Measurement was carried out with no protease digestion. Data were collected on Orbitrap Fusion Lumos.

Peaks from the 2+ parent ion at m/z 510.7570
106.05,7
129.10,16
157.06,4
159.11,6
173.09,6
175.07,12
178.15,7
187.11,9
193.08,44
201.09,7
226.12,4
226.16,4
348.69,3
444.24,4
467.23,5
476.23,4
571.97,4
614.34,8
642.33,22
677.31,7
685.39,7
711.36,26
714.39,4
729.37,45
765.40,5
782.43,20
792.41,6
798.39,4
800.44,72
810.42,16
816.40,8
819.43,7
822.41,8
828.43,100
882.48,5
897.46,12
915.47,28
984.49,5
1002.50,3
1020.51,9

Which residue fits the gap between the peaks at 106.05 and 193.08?
The spacing comes out at 87.03. That corresponds to serine (S), residue mass 87.03.

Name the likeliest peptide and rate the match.
1. NSRLNGSVSS (firm)

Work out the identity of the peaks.
828.43  b8
800.44  a8
729.37  b7
193.08  y2
915.47  b9
711.36  b7-H2O
642.33  b6
810.42  b8-H2O
175.07  y2-H2O
897.46  b9-H2O
187.11  internal-SV
1020.51  prec
614.34  a6
106.05  y1
819.43  y8
159.11  internal-SV-CO